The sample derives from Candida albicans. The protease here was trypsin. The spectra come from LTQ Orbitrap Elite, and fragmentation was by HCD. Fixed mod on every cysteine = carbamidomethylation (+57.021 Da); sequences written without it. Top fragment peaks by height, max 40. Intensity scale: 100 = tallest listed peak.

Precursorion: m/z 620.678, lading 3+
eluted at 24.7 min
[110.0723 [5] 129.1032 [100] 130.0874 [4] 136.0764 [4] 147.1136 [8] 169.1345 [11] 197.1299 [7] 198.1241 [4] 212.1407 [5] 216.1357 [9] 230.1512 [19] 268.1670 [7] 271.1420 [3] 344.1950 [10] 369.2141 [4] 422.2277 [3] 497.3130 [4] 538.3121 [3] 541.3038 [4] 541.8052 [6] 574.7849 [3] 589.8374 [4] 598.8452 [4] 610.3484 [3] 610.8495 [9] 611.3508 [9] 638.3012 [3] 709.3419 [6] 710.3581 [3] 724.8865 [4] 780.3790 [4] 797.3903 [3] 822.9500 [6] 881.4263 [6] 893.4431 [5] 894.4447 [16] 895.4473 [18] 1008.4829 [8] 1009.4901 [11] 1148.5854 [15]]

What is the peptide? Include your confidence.
SKPVATKPAVTAATDSTSK
ID confidence: secure, 99%
Close rivals: none

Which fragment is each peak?
129.1032  y1-H2O
1148.5854  y12
216.1357  b2
147.1136  y1
268.1670  PVA internal
822.9500  y17 2+
709.3419  y7
881.4263  y9
780.3790  y8
130.0874  y1-NH3
198.1241  b2-H2O
497.3130  PVATK internal
369.2141  PVAT internal
724.8865  y15 2+
638.3012  y6
422.2277  y4

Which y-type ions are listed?
y1, y4, y6, y7, y8, y9, y12, y15 and y17.

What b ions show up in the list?
b2.

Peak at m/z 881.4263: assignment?
The ion observed at m/z 881.4263 is y9. It represents the last 9 residues (TAATDSTSK), charge 1+.

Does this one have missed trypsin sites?
Missed sites: 0.